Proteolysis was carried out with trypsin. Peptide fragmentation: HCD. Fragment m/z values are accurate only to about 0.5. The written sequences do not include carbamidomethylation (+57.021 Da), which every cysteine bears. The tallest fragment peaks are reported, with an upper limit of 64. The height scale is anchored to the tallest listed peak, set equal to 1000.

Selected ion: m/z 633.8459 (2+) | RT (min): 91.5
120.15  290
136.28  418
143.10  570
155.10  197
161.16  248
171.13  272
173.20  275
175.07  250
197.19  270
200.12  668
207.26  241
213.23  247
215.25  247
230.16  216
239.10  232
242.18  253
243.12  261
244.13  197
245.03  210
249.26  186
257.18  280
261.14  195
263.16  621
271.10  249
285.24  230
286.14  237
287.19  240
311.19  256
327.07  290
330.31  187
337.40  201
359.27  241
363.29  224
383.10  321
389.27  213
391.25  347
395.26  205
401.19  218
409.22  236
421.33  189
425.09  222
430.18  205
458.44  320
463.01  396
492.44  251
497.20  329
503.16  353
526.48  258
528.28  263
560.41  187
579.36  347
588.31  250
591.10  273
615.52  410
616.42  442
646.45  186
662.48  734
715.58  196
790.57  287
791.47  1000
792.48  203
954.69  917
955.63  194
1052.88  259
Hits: {"AAGLYEAVGFLR": "99%"}
Theoretical neutral mass: 1265.6768 Da
Precursor error: +0.3 ppm
Explained intensity: 29%
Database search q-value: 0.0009
Peak labels: imm F = 120.15; imm Y = 136.28; b2 = 143.10; y1 = 175.07; b3 = 200.12; a4 = 285.24; y4 = 492.44; y6 = 662.48; y7 = 791.47; y7 M+1 = 792.48; y8 = 954.69; y8 M+1 = 955.63